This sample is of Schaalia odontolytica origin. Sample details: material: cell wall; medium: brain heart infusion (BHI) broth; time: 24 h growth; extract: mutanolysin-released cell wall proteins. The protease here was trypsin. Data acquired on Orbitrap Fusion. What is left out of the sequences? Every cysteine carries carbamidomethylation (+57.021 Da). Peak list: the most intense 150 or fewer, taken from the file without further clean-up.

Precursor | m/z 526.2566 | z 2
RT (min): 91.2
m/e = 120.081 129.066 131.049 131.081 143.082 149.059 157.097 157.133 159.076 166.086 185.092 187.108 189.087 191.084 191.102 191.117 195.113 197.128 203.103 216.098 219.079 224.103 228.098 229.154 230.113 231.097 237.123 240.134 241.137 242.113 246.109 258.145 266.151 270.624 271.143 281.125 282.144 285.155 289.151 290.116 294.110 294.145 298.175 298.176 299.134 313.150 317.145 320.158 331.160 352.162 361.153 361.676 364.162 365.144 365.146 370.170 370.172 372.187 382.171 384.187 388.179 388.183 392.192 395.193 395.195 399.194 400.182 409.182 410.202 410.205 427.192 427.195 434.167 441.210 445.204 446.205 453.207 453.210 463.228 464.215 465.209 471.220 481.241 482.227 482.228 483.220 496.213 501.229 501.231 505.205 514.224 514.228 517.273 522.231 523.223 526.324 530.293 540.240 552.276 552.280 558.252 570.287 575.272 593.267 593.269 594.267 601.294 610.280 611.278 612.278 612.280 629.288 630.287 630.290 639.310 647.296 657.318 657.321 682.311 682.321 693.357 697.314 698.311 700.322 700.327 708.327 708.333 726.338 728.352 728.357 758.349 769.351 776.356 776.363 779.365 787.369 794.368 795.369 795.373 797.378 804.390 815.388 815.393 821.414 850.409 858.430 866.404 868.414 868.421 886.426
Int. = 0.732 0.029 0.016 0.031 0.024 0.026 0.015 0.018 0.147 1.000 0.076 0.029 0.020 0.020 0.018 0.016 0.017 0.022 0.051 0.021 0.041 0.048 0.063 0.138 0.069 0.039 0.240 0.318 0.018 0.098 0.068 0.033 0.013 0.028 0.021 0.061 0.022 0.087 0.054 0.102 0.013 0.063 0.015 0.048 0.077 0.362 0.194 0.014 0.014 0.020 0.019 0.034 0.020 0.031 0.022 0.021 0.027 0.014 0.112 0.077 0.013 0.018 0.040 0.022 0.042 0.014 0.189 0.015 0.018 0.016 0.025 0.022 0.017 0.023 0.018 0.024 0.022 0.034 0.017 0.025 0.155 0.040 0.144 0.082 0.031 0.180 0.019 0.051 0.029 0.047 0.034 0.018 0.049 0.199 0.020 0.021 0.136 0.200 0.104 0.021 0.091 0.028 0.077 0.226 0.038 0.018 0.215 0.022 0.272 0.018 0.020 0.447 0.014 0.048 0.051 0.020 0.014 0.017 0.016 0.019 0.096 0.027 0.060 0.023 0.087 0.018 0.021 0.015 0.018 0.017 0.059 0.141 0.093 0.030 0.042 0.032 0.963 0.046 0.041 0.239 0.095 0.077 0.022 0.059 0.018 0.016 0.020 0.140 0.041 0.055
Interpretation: ASVPSGASTGAF
Assignment confidence: 99%
Modifications: none
Molecular formula: C45H70N12O17
Theoretical neutral mass: 1050.4982 Da
Backbone bonds with an ion: 9 of 11
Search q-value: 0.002
Source protein: Enolase (eno, A0A2X0U5Q7)
Protein positions: 56-67
Taxon: Schaalia odontolytica
Observed mass: 1050.499 Da
Peak annotations:
120.081  imm F
129.066  GA internal
131.081  a2+
157.097  PS-CO internal
159.076  b2+
166.086  y1+
185.092  PS internal
187.108  SV internal
189.087  ST internal
197.128  VP internal
216.098  SGA internal
224.103  PSG-H2O internal
228.098  STG-H2O internal
230.113  TGA internal
237.123  y2+
240.134  b3-H2O+
241.137  b3-H2O+ iso1
242.113  PSG internal
246.109  STG internal
258.145  b3+
294.145  y3+
313.150  PSGA internal
317.145  GAST internal
395.193  y4+
400.182  PSGAS internal
464.215  y5-H2O+
481.241  b6-H2O+
482.227  y5+
501.231  PSGAST internal
552.276  b7-H2O+
570.287  b7+
610.280  y7+
639.310  b8-H2O+
657.321  b8+
697.314  y8+
776.356  y9-H2O+
794.368  y9+
795.369  y9+ iso1
795.373  y9+ iso1
797.378  b10-H2O+
815.388  b10+
858.430  a11+
868.414  b11-H2O+
886.426  b11+